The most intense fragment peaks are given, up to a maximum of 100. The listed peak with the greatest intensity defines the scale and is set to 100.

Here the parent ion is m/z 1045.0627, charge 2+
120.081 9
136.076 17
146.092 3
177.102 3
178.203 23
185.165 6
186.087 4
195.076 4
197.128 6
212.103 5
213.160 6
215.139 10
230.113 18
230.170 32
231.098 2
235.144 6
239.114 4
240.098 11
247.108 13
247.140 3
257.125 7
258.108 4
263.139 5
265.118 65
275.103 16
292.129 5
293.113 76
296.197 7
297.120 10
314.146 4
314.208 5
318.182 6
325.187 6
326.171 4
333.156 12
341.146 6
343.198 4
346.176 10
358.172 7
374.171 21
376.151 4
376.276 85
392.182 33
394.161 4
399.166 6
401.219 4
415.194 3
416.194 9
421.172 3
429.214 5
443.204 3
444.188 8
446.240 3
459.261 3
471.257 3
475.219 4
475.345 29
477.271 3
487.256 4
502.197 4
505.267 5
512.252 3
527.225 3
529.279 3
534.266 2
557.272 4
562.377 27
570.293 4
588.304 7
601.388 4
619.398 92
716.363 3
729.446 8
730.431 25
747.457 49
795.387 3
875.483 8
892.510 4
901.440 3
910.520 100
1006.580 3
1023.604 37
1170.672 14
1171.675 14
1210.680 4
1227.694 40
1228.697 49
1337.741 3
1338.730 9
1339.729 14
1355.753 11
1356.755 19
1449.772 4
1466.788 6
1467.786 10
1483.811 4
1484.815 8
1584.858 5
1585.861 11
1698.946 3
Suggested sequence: EYVLTQQGFIYQGSVK[+229.1629]
Confidence: secure, 99%
Chemical formula: C94[13C]4H150N21[15N]O28 | Calculated mass: 2088.1094 Da | Precursor error: +0.7 ppm | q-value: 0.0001 | Protein: Protein-glutamine gamma-glutamyltransferase 2 (Tgm2, P21981) | Protein positions: 158-173 | Taxon: Mus musculus | Precursor neutral mass: 2088.111 Da
Assignments:
immonium F	120.08
immonium Y	136.08
internal-VL-CO	185.17
internal-QG	186.09
internal-LT-H2O	197.13
internal-TQ-H2O	212.10
internal-VL	213.16
internal-LT	215.14
internal-TQ	230.11
whole tag	230.17
internal-YV-CO	235.14
internal-QQ	257.13
internal-YV	263.14
a_2	265.12
b_2-H2O	275.10
internal-YQ	292.13
b_2	293.11
internal-VLT-H2O	296.20
internal-QQG	314.15
internal-VLT	314.21
internal-GFI	318.18
internal-LTQ-H2O	325.19
internal-QGF	333.16
internal-LTQ	343.20
internal-TQQ	358.17
b_3-H2O	374.17
y_1	376.28
b_3	392.18
internal-TQQG	415.19
internal-QGFI	446.24
internal-LTQQ	471.26
y_2	475.35
a_4	477.27
b_4-H2O	487.26
b_4	505.27
y_3	562.38
b_5-H2O	588.30
y_4-H2O	601.39
y_4	619.40
b_6-H2O	716.36
y_5-H2O	729.45
y_5-NH3	730.43
y_5	747.46
y_6-H2O	892.51
b_8-H2O	901.44
y_6	910.52
y_7-NH3	1006.58
y_7	1023.60
y_8	1170.67
y_8 M+1	1171.68
y_9	1227.69
y_9 M+1	1228.70
y_10-H2O	1337.74
y_10-NH3	1338.73
y_10-NH3 M+1	1339.73
y_10	1355.75
y_11-NH3	1466.79
y_11-NH3 M+1	1467.79
y_11	1483.81
y_12	1584.86

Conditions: Sample from Mus musculus. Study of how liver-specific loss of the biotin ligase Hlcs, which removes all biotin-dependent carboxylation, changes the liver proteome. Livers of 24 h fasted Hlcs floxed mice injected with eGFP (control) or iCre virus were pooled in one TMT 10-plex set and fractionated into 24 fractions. The proteins had been digested by trypsin. Fragment spectra were generated by HCD and measured on Orbitrap Fusion Lumos.